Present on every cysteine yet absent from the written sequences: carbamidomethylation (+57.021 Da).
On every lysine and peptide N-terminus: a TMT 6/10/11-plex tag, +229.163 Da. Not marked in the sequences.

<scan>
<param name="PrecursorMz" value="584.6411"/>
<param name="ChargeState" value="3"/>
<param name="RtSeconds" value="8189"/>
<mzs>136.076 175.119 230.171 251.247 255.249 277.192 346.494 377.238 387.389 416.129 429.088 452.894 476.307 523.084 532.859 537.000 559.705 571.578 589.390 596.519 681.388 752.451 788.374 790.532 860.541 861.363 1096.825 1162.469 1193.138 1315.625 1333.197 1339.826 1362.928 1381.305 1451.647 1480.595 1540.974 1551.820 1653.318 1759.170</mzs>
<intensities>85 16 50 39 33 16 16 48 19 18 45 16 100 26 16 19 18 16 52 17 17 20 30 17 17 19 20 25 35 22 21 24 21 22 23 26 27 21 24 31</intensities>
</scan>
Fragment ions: 175.12: y1 +R; 788.37: y6; 377.24: b1 +F; 476.31: b2 +V; 589.39: b3 +L; 752.45: b4 +Y; 136.08: imm(Y); 230.17: intact tag
First choice: FVLYPDQNGQWR
Confidence: very high, 99%
Modified residues: only the fixed ones
Molecular formula: C79[13C]4H119N20[15N]O21
Calculated monoisotopic mass: 1750.8994 Da
Error: +1.2 ppm
Share of listed intensity explained: 36%
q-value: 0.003

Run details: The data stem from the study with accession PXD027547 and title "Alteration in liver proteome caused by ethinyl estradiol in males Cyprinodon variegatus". The biological material was derived from Cyprinodon variegatus. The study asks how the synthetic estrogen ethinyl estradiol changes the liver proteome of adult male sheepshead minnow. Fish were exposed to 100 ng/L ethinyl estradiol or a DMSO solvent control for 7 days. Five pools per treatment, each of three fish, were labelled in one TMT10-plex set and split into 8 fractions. Conditions of this sample: run type: fraction series; material: liver; sex: male; TMT mix: 5 ethinyl estradiol 100 ng/L pools and 5 solvent control (DMSO) pools; time: 7 days exposure. The enzyme used for digestion was trypsin. Acquired on LTQ Orbitrap Elite.